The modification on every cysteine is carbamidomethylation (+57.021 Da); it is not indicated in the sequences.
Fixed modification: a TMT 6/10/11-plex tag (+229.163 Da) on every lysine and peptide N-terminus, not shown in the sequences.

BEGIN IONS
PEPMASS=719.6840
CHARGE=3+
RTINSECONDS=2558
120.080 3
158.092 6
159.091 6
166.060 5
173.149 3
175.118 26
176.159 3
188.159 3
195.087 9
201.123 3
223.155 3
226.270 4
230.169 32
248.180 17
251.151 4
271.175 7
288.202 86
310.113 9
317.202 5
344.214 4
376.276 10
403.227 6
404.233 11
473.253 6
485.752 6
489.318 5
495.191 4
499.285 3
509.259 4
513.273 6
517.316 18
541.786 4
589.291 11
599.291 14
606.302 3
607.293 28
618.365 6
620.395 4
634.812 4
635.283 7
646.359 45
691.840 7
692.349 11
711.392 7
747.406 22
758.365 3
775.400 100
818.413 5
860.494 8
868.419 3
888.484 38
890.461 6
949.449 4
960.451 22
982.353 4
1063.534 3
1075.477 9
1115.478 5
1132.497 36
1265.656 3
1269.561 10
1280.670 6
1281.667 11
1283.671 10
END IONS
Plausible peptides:
* SSLEELHGDANWGEDLR (99%)
Molecular formula: C89[13C]4H142N25[15N]O33
Calculated mass: 2156.0337 Da
Share of listed intensity explained: 74%
Bond coverage: 15 of 16
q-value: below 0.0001
Protein match: SUN domain-containing protein 2 (SUN2, Q9UH99)
Protein positions: 84-100
Protein's organism: Homo sapiens
Neutral mass: 2156.030 Da
Residues whose order the peaks leave open: G13-E14
Peak labels: 175.118 y1; 288.202 y2; 403.227 y3; 589.291 y5; 960.451 y8; 1075.477 y9; 1132.497 y10; 1269.561 y11; 635.283 y11^2+; 317.202 b1; 404.233 b2; 517.316 b3; 646.359 b4; 775.400 b5; 888.484 b6; 513.273 b7^2+; 541.786 b8^2+; 634.812 b10^2+; 691.840 b11^2+; 158.092 y1-NH3; 271.175 y2-NH3; 1115.478 y10-NH3; 489.318 a3; 618.365 a4; 747.406 a5; 860.494 a6; 195.087 internal HG; 201.123 internal SL; 223.155 internal LH-CO; 251.151 internal LH; 310.113 internal HGD; 159.091 Imm-W; 230.169 cleaved tag

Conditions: Sample: Homo sapiens. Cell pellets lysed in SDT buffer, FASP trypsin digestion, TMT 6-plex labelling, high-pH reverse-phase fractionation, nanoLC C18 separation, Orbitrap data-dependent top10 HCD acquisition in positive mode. Sample details: strain: SaOS-2; material: osteosarcoma cells; tmt mix: MST4 overexpression and empty vector control, three replicates each. Proteolysis: trypsin. Spectra were acquired by HCD fragmentation; the instrument was Orbitrap Fusion.